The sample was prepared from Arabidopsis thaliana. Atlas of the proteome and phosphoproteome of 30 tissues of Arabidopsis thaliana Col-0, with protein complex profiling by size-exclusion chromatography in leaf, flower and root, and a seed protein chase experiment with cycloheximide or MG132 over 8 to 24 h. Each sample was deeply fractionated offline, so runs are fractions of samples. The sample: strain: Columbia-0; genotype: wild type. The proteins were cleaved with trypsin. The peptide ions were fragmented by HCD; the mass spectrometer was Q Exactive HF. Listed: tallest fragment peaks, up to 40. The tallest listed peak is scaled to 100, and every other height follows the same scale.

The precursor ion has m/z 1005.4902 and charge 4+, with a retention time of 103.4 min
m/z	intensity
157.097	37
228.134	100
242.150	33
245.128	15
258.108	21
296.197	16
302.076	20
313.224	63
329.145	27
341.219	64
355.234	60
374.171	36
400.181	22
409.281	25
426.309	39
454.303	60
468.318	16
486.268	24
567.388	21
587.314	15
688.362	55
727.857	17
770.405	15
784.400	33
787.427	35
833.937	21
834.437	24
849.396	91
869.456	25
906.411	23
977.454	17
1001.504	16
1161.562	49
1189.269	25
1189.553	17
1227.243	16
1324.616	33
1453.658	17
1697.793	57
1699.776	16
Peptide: VGALLLC(cam)DM(ox)AHISGLVAAQEAANPFEYC(cam)DVVTTTTHK - 99%
Bond coverage: 19 of 36 | Precursor neutral mass: 4017.932 Da | Stretches of unproven order: V1-G2, C7-G14, A18-E20, P24-F25, C28-V30, T34-K37
What each peak is: 228.134 (b3) | 849.396 (y14++) | 341.219 (b4) | 313.224 (a4) | 355.234 (internal GALL) | 454.303 (b5) | 1697.793 (y14) | 688.362 (y6) | 1161.562 (y10) | 426.309 (a5) | 157.097 (b2) | 374.171 (internal PFE) | 787.427 (y7) | 1324.616 (y11) | 242.150 (internal GAL) | 784.400 (b15++) | 329.145 (internal AQE) | 869.456 (b17++) | 834.437 (b16++ isotope) | 486.268 (y4) | 906.411 (y15++) | 400.181 (internal AAQE) | 258.108 (internal QE) | 833.937 (b16++) | 567.388 (b6) | 1453.658 (y12) | 727.857 (b14++) | 977.454 (y17++) | 587.314 (y5) | 245.128 (internal PF) | 770.405 (y7-NH3)